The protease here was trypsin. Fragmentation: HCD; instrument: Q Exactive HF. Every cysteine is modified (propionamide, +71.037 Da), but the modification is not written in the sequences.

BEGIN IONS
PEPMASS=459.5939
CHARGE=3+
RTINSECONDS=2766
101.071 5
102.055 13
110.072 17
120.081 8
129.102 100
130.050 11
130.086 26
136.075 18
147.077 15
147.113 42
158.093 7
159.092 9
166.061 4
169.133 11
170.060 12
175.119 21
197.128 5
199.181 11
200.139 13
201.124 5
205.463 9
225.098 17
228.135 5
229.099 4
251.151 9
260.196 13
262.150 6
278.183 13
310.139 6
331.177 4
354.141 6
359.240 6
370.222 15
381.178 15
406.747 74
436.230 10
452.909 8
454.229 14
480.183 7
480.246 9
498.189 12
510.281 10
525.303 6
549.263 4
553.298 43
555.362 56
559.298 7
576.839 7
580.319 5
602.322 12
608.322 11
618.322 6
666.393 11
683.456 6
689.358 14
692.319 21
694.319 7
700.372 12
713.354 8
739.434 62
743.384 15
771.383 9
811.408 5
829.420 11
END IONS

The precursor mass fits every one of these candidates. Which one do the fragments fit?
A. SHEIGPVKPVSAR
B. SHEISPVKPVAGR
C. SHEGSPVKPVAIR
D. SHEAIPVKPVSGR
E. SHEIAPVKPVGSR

Choice C (SHEGSPVKPVAIR).

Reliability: secure
Peaks accounted for: 175.119 is y1+, 359.240 is y3+, 555.362 is y5+, 278.183 is y5++, 683.456 is y6+, 576.839 is y11++, 225.098 is b2+, 354.141 is b3+, 498.189 is b5+, 694.319 is b7+, 158.093 is y1-NH3+, 480.183 is b5-H2O+, 102.055 is immonium E, 110.072 is immonium H